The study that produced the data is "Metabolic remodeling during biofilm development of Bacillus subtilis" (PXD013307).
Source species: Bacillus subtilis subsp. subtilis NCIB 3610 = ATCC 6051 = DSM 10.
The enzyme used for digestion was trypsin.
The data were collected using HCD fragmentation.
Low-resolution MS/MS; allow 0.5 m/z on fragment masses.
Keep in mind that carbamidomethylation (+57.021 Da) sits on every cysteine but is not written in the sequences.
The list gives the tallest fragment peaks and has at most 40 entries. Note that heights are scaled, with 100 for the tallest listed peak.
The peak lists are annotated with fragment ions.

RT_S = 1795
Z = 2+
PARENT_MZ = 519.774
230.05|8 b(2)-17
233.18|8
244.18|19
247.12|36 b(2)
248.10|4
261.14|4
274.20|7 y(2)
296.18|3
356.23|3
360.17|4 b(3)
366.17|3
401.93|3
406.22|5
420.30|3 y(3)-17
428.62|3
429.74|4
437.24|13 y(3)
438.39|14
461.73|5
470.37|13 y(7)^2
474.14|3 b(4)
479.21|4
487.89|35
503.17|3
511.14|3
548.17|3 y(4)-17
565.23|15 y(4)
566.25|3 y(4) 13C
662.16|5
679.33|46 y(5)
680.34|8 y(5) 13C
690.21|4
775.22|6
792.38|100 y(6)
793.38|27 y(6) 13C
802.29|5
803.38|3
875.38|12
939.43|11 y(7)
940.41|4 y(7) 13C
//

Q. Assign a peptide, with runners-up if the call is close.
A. VM[Oxidation]LNQYVR
Probability correct: 0.99
Alternatives: none close

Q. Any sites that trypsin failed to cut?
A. No missed cleavages.

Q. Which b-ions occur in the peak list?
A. b2, b3 and b4.

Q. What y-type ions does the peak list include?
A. y2, y3, y4, y5, y6 and y7.

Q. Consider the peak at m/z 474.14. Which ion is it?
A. m/z 474.14 is identified as b(4), representing the first 4 residues (VMLN), charge 1+.